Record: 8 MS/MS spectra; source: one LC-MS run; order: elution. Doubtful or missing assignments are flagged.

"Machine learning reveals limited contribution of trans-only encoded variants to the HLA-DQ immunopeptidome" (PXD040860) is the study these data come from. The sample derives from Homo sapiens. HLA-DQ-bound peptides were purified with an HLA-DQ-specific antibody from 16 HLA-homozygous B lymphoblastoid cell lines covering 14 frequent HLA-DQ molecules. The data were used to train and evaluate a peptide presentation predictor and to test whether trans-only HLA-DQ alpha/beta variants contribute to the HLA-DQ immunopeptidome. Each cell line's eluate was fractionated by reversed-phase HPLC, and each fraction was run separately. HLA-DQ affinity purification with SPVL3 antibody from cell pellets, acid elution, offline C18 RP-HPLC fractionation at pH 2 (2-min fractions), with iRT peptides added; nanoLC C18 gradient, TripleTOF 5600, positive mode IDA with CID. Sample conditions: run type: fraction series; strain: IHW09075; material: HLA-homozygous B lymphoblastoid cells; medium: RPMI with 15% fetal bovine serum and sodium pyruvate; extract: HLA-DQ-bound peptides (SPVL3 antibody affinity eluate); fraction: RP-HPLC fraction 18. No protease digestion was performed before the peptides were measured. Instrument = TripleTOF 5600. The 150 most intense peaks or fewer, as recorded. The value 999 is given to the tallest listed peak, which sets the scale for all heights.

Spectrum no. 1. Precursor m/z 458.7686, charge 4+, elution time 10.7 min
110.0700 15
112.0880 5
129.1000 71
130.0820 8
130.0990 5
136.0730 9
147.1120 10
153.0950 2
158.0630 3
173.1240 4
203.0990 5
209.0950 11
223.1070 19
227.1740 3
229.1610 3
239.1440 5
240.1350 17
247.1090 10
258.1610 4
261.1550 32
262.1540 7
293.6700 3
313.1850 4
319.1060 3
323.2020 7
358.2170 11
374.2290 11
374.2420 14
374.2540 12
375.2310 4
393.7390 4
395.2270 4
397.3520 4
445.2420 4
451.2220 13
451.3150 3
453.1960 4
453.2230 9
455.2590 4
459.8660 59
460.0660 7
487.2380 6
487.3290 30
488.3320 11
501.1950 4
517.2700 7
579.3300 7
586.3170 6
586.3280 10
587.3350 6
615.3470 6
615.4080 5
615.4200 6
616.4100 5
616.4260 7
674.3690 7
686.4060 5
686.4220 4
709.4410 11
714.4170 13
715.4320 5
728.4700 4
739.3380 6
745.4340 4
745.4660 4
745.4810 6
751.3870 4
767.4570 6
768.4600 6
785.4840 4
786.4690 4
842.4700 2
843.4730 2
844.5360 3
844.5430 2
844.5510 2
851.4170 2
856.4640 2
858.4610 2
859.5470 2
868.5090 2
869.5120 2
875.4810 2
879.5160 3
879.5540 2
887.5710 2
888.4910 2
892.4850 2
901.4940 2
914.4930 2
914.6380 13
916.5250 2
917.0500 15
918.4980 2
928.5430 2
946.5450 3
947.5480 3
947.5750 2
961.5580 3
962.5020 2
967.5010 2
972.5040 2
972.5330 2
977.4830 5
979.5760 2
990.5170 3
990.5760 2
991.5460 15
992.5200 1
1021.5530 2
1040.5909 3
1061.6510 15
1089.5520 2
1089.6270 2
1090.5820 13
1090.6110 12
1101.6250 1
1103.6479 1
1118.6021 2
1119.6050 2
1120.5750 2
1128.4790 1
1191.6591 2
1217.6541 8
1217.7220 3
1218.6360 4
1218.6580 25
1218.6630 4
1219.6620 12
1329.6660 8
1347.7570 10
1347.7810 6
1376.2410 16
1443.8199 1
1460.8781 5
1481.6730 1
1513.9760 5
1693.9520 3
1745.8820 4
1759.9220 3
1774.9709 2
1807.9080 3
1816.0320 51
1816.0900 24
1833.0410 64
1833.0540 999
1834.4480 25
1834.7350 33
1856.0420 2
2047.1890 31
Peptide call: VSRKDKATCVEKILNK
Probability: 90%
Chemical formula: C78H142N24O24S
Error: +5.6 ppm
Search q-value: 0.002
Matched peaks: 112.0880 immonium R-NH3, 129.1000 y1-H2O, 130.0820 y1-NH3, 147.1120 y1, 261.1550 y2, 262.1540 y2 M+1, 293.6700 b5^2, 374.2420 y3, 487.3290 y4, 488.3320 y4 M+1, 586.3280 b5, 587.3350 b5 M+1, 615.3470 y11-NH3^2, 615.4200 y5, 686.4220 a6, 714.4170 b6, 715.4320 b6 M+1, 745.4340 y13^2, 767.4570 b7-H2O, 768.4600 b7-H2O M+1, 785.4840 b7, 786.4690 b14^2, 843.4730 b15^2, 858.4610 y15-NH3^2, 868.5090 b8-H2O, 869.5120 b8-NH3, 916.5250 parent^2, 928.5430 y8-H2O, 946.5450 y8, 947.5480 y8 M+1, 972.5040 b9-NH3, 1101.6250 y10-NH3, 1118.6021 y10, 1119.6050 y10 M+1, 1217.6541 b11

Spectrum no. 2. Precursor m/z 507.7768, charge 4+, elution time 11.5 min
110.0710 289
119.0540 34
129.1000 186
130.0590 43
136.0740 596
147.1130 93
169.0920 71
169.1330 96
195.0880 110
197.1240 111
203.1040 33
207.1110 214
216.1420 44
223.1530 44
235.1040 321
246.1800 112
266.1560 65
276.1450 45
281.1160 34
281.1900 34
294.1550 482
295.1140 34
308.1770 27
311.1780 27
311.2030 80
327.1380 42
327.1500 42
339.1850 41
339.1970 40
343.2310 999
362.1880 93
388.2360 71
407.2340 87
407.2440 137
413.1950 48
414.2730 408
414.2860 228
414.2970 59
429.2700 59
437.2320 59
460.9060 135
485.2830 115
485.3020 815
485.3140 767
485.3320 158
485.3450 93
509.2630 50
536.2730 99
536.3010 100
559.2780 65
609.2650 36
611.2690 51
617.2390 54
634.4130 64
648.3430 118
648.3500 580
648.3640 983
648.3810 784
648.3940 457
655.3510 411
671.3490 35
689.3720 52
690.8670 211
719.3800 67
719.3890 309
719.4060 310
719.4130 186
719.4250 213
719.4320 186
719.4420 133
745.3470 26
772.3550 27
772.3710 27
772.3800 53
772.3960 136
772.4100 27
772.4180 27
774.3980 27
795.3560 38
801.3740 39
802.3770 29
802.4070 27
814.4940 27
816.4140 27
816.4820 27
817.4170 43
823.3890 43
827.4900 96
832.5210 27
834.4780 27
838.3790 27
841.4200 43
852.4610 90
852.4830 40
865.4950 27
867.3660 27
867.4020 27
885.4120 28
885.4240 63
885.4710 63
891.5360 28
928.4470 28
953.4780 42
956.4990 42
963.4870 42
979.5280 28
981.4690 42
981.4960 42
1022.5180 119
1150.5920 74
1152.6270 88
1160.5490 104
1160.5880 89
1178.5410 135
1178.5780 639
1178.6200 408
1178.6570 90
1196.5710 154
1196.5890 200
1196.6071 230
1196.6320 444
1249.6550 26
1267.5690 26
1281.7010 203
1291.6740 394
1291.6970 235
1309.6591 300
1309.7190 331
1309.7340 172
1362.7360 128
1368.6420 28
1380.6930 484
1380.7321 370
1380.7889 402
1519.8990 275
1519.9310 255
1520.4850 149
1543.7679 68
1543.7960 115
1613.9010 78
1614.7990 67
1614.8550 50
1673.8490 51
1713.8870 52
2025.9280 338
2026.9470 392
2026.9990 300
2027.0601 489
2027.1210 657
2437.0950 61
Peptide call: VHGLPGSGKTIMAMKIMEK
Probability: 90%
Chemical formula: C88H154N24O24S3
Error: +2.5 ppm
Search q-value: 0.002
Matched peaks: 110.0710 immonium H, 129.1000 y1-H2O, 147.1130 y1, 266.1560 a3, 276.1450 y2, 294.1550 b3, 407.2440 b4, 460.9060 b14^3, 648.3430 b7, 648.3810 y5, 690.8670 b14^2, 802.4070 y15-H2O^2, 816.4140 b9-NH3, 956.4990 y18-NH3^2, 963.4870 y8-H2O, 981.4960 y8, 1160.5880 b12-H2O, 1178.5780 y10-NH3, 1178.6200 b12, 1249.6550 b13, 1362.7360 b14-H2O, 1380.7321 b14

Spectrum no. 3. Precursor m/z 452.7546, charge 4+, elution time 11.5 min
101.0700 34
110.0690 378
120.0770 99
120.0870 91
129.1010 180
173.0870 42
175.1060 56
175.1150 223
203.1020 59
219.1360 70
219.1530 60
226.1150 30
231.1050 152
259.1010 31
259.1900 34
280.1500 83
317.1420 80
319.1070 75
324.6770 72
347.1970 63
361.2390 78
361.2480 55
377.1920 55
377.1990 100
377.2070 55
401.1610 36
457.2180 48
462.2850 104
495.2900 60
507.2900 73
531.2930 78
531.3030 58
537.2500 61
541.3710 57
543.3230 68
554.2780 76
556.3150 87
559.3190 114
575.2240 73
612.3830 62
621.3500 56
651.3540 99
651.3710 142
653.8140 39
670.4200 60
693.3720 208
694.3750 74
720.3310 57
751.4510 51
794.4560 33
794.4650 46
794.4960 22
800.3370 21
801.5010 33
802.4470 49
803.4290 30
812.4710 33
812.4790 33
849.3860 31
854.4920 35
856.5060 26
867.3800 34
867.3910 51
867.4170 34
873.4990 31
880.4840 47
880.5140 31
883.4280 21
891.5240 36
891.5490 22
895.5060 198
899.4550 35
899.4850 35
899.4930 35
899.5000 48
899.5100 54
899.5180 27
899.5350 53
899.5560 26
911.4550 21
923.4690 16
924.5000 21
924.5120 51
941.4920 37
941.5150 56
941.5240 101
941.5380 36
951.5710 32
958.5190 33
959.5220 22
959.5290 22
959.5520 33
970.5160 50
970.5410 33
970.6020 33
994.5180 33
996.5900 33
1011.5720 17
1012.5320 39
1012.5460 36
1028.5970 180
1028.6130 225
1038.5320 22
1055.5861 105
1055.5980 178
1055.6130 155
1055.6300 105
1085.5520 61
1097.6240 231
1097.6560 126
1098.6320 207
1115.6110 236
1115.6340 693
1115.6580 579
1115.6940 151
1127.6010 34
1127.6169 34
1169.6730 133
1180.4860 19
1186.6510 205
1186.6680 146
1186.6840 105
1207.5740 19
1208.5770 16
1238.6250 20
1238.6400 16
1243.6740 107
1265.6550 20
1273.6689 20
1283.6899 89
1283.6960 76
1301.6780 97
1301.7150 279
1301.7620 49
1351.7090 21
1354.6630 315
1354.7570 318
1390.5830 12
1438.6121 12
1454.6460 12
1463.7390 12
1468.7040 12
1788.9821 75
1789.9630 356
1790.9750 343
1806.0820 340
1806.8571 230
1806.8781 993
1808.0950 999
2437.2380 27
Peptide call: PQALPSVSETLAAPASLR
Probability: 90%
Chemical formula: C79H134N22O26
Error: +2.9 ppm
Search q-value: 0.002
Matched peaks: 101.0700 immonium Q, 175.1150 y1, 226.1150 b2, 507.2900 b5, 543.3230 y5, 651.3540 y13^2, 693.3720 b7, 694.3750 b7 M+1, 899.5350 y9, 1011.5720 y10-NH3, 1028.5970 y10, 1097.6240 y11-H2O, 1098.6320 y11-H2O M+1, 1115.6110 y11, 1265.6550 b13, 1283.6960 y13-H2O, 1301.7150 y13

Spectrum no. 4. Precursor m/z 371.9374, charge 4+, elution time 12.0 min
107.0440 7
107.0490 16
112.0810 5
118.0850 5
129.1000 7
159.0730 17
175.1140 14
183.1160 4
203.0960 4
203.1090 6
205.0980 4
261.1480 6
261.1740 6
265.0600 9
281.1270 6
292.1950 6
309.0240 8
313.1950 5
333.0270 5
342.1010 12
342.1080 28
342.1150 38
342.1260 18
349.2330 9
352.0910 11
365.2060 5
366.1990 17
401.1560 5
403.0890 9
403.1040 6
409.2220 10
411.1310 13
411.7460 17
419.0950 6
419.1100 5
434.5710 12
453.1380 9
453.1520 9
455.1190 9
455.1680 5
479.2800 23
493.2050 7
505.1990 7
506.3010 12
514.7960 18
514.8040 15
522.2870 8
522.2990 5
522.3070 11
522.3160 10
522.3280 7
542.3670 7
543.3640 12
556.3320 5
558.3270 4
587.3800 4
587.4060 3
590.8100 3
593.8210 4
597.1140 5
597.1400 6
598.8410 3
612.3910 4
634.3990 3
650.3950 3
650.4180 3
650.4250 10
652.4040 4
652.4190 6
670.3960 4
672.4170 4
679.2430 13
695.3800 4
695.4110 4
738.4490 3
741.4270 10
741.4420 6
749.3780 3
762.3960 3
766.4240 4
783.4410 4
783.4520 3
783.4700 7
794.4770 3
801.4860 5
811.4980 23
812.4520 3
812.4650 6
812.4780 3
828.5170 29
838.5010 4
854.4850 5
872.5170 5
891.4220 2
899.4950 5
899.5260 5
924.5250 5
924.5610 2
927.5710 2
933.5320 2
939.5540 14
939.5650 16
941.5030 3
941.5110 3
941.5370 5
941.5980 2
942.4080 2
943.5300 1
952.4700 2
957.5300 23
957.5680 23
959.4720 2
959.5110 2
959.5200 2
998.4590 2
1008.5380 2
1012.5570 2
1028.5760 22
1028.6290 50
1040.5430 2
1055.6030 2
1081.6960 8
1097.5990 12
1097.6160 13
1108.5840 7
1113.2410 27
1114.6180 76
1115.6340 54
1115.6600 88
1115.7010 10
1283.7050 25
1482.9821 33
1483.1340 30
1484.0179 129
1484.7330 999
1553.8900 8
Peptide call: EHCSACGPLSRILV
Probability: 60%
Alternatives: none of these, probability 40%
Matched peaks: 118.0850 y1, 342.1260 a3, 479.2800 y9^2, 493.2050 b10^2, 506.3010 y10-NH3^2, 514.7960 y10^2, 558.3270 y11^2, 587.3800 y5, 939.5540 y9-H2O, 957.5680 y9, 1028.5760 y10, 1097.6160 y11-H2O, 1115.6600 y11, 1484.7330 parent

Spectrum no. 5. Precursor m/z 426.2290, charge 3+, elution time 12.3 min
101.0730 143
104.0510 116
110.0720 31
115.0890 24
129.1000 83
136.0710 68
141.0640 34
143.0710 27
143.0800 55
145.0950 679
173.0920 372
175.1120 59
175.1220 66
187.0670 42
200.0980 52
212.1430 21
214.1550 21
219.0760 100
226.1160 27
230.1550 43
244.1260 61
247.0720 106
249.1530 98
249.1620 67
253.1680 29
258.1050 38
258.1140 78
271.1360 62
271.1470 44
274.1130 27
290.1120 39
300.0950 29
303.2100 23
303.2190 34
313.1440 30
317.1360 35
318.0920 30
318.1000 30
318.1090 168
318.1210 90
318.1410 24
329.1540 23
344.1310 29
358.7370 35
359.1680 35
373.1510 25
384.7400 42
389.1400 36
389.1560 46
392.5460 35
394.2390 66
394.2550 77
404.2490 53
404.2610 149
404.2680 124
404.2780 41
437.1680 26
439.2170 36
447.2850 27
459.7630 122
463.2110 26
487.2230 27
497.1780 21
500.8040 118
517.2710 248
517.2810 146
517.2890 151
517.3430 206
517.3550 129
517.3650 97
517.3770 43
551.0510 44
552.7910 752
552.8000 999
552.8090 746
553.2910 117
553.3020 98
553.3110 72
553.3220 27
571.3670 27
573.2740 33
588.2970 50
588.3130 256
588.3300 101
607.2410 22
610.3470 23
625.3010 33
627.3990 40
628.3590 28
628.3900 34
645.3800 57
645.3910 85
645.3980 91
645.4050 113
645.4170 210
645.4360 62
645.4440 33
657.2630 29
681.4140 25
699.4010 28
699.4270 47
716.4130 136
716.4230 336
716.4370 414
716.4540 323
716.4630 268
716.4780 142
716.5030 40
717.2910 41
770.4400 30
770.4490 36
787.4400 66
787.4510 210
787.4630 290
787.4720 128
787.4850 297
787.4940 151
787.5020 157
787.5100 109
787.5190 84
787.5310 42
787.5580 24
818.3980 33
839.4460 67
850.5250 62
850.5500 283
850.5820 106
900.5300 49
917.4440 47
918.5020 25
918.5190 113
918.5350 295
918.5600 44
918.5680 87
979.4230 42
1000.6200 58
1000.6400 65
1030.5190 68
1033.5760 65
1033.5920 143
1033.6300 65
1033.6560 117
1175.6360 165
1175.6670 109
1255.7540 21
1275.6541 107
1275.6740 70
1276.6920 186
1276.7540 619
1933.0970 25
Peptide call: TAADMAAQITKR
Probability: 99%
Chemical formula: C52H93N17O18S
Error: +3.6 ppm
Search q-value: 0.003
Matched peaks: 101.0730 immonium Q, 104.0510 immonium M, 145.0950 a2, 173.0920 b2, 175.1220 y1, 226.1160 b3-H2O, 244.1260 b3, 258.1050 int. AAD, 271.1360 int. AAQ, 303.2100 y2, 318.1090 int. ADM, 358.7370 y6^2, 359.1680 b4, 392.5460 y11^3, 394.2390 y7^2, 404.2610 y3, 459.7630 y8^2, 517.2810 y9^2, 517.3430 y4, 552.7910 y10^2, 553.2910 y10^2 M+1, 588.3130 y11^2, 627.3990 y5-H2O, 628.3900 y5-NH3, 645.4050 y5, 699.4270 y6-NH3, 716.4370 y6, 770.4490 y7-NH3, 787.4720 y7, 900.5300 y8-H2O, 918.5190 y8, 1033.5760 y9, 1175.6360 y11

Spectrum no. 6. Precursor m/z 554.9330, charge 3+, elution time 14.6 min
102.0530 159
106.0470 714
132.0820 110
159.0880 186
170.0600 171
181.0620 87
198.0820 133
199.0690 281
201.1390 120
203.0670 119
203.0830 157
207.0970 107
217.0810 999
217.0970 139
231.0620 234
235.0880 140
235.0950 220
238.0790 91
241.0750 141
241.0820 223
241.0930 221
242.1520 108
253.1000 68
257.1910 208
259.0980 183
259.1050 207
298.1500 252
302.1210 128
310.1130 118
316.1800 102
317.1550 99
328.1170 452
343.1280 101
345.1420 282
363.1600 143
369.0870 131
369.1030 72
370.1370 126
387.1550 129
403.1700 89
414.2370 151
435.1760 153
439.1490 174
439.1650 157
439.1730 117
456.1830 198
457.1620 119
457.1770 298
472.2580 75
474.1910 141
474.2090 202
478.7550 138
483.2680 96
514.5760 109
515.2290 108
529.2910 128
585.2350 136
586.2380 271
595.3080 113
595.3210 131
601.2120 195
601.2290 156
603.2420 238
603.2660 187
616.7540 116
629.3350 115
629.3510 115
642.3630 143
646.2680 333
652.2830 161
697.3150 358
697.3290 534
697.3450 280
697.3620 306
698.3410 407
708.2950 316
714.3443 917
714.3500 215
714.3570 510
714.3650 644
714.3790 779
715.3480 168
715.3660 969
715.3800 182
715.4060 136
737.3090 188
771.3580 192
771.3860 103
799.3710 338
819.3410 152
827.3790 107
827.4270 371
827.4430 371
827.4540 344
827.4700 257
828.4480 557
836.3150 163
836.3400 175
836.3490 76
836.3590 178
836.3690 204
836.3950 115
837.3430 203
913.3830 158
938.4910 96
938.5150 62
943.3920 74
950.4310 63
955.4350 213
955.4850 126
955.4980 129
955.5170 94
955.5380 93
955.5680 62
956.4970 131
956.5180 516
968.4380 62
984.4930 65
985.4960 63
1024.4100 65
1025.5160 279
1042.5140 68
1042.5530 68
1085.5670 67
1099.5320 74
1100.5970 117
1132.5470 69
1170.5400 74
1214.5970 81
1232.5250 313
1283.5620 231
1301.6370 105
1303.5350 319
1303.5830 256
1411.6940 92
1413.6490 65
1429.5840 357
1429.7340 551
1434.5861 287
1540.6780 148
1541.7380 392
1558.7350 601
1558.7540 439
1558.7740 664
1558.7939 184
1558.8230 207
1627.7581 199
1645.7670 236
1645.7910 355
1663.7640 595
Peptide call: WKVDNALQSGNSQES
Probability: 99%
Chemical formula: C69H107N21O27
Error: +7.6 ppm
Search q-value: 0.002
Matched peaks: 102.0530 immonium E, 106.0470 y1, 159.0880 a1, 217.0810 y2-H2O, 235.0950 y2, 241.0930 int. SGN-H2O, 259.1050 int. SGN, 298.1500 b2-NH3, 345.1420 y3-H2O, 363.1600 y3, 414.2370 b3, 529.2910 b4, 603.2420 y6-H2O, 697.3290 b6-NH3, 698.3410 b6-NH3 M+1, 708.2950 y7, 714.3570 b6, 715.3480 b6 M+1, 819.3410 y8-NH3, 827.4430 b7, 836.3400 y8, 938.4910 b8-NH3, 955.4980 b8, 1025.5160 b9-NH3, 1042.5530 b9, 1099.5320 b10, 1232.5250 y12-NH3, 1283.5620 b12-NH3, 1411.6940 b13-NH3, 1540.6780 b14-NH3

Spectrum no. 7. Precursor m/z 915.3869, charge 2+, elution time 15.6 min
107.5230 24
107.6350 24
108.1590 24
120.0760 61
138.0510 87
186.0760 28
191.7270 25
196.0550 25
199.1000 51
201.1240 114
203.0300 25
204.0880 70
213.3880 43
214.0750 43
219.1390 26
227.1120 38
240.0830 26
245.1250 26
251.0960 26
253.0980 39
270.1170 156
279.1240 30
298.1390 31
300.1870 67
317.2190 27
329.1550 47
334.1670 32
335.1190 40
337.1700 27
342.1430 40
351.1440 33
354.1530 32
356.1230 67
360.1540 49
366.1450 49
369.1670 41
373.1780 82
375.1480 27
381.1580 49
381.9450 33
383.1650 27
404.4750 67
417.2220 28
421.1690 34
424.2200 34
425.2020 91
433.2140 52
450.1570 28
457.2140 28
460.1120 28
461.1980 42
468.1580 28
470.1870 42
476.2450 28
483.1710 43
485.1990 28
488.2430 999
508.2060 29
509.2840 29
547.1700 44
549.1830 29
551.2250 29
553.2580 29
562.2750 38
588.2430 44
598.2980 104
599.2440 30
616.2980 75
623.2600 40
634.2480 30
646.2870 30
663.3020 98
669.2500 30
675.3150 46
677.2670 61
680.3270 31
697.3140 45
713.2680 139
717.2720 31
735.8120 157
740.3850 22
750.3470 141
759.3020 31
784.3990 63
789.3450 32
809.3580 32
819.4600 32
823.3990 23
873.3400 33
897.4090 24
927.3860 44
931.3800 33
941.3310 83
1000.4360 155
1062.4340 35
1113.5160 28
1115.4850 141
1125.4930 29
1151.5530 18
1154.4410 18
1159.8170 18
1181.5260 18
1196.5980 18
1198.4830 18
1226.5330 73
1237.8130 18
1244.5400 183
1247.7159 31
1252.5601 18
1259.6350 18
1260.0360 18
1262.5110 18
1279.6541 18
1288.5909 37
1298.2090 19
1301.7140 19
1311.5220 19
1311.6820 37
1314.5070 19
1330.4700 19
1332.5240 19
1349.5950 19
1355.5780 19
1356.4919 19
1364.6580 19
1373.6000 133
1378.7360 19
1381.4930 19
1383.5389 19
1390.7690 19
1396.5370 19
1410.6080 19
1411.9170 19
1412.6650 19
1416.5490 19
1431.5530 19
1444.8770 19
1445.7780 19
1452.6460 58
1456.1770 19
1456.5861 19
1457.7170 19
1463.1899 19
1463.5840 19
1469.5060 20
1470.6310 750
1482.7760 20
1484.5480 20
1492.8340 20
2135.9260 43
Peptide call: DPFPEEDYSSTEGSGGR
Probability: 99%
Chemical formula: C76H108N20O33
Error: +11.2 ppm
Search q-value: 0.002
Matched peaks: 342.1430 b3-H2O, 360.1540 b3, 433.2140 y5, 457.2140 b4, 562.2750 y6, 634.2480 int. PEEDY, 646.2870 y7-NH3, 663.3020 y7, 697.3140 b6-H2O, 735.8120 y14^2, 750.3470 y8, 809.3580 y15^2, 1000.4360 y10, 1062.4340 b9-H2O, 1115.4850 y11, 1226.5330 y12-H2O, 1244.5400 y12, 1355.5780 y13-H2O, 1356.4919 y13-NH3, 1373.6000 y13, 1452.6460 y14-H2O, 1470.6310 y14

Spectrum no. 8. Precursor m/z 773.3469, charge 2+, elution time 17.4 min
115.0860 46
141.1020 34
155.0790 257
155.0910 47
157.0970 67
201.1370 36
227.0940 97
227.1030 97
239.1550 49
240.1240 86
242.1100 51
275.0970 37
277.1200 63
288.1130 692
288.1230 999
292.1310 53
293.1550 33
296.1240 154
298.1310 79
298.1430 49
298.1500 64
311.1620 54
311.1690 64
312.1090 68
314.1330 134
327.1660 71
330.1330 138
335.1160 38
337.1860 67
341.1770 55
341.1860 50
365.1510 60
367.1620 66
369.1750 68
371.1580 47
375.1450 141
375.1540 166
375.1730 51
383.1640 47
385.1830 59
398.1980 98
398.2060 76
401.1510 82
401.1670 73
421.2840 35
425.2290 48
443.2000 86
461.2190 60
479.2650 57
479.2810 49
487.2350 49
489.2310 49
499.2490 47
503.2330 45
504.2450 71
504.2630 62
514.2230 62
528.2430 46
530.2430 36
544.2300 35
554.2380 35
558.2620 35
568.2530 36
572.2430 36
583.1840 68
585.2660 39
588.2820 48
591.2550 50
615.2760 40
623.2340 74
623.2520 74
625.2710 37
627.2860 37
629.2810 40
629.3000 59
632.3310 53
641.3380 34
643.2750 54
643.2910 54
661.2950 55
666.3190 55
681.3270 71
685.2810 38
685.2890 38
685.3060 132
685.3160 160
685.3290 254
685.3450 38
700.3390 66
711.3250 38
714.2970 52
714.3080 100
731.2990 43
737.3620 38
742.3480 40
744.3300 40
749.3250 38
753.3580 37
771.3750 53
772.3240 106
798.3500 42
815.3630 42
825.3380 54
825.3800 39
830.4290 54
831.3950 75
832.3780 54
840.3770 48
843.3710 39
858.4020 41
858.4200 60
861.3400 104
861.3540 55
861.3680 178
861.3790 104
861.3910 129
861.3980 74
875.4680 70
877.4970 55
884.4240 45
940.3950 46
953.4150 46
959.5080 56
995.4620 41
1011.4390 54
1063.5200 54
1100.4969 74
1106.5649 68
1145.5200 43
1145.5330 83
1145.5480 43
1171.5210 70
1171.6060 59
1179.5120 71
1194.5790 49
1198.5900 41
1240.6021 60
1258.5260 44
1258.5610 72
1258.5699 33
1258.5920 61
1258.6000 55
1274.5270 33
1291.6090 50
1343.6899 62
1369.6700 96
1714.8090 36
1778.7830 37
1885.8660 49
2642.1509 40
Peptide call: EAEAPESFPAAASPGD
Probability: 99%
Chemical formula: C66H96N16O27
Error: +10.5 ppm
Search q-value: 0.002
Matched peaks: 288.1230 y3, 296.1240 int. PES-H2O, 298.1430 int. EAP, 311.1690 int. PAAA, 314.1330 int. PES, 327.1660 int. AASP, 330.1330 b3, 369.1750 int. AEAP, 375.1540 y4, 383.1640 b4-H2O, 398.2060 int. PAAAS, 401.1670 b4, 558.2620 int. PESFP, 588.2820 y7, 627.2860 b6, 629.3000 int. PESFPA, 685.3160 y8, 714.2970 b7, 832.3780 y9, 843.3710 b8-H2O, 861.3680 b8, 940.3950 b9-H2O, 1011.4390 b10-H2O, 1100.4969 b11, 1145.5330 y12, 1171.5210 b12, 1258.5610 b13